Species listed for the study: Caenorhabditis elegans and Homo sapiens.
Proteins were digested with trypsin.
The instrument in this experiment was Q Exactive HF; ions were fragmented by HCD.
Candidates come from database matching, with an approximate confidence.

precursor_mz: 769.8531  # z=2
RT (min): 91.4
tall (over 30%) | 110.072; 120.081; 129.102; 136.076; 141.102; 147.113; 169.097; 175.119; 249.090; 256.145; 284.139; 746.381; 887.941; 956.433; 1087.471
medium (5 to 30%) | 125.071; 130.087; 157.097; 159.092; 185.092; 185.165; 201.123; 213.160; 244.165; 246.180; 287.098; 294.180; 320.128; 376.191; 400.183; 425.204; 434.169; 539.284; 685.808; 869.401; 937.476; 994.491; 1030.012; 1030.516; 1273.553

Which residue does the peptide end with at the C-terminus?
Lysine, symbol K.

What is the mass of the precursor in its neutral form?
The value is 1537.692 Da, the product of (m/z − 1.00728) and 2.

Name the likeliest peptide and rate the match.
PAPWMSSQDGTSFK, 99%

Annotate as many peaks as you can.
1087.471 [y10], 169.097 [b2], 147.113 [y1], 956.433 [y9], 120.081 [immonium F], 141.102 [a2], 129.102 [y1-H2O], 539.284 [y5], 159.092 [immonium W], 1273.553 [y11], 685.808 [y12^2], 130.087 [y1-NH3], 869.401 [y8], 434.169 [int(MSSQ)], 294.180 [y2]

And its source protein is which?
Replication factor C subunit 1 (rfc-1, Q18841, Caenorhabditis elegans), residues 328 to 341.

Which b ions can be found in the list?
b2.

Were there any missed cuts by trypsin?
Count: 0.

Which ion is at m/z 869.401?
m/z 869.401 is assigned as y8, that is, the last 8 residues (SQDGTSFK), charge 1+.